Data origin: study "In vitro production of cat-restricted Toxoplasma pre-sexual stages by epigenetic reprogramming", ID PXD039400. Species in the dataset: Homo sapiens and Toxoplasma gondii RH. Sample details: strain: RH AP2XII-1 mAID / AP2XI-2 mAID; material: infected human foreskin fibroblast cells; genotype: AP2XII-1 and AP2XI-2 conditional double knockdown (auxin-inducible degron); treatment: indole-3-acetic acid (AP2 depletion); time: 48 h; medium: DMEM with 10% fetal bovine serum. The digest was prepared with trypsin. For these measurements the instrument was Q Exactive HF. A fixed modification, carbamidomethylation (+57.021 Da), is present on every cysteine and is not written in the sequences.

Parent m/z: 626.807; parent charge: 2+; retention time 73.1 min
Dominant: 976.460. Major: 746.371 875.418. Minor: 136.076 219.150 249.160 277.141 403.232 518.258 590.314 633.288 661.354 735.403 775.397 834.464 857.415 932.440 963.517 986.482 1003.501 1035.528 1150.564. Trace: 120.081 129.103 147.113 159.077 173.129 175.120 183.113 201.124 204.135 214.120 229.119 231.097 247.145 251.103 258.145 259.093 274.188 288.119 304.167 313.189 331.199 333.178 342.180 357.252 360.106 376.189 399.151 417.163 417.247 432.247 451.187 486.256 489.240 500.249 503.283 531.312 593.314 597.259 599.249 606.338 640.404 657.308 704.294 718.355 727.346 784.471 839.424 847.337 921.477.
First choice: YLTELDDEVR
Confidence: near certain, 99%
Mods: none | Elemental formula: C54H85N13O21 | Share of listed intensity explained: 49% | Cleavages seen: 8 of 9 | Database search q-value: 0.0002 | Source protein: tRNA (guanine(26)-N(2))-dimethyltransferase (BN1205_108990, V5BDB0) | Species: Toxoplasma gondii | Measured neutral mass: 1251.599 Da
Annotated peaks: 175.12 -> y1 | 274.19 -> y2 | 403.23 -> y3 | 518.26 -> y4 | 633.29 -> y5 | 746.37 -> y6 | 875.42 -> y7 | 976.46 -> y8 | 500.25 -> y4-H2O | 489.24 -> b4-H2O | 249.16 -> a2 | 201.12 -> int(LD-CO) | 229.12 -> int(LD) | 231.10 -> int(TE) | 360.11 -> int(DDE) | 136.08 -> immonium Y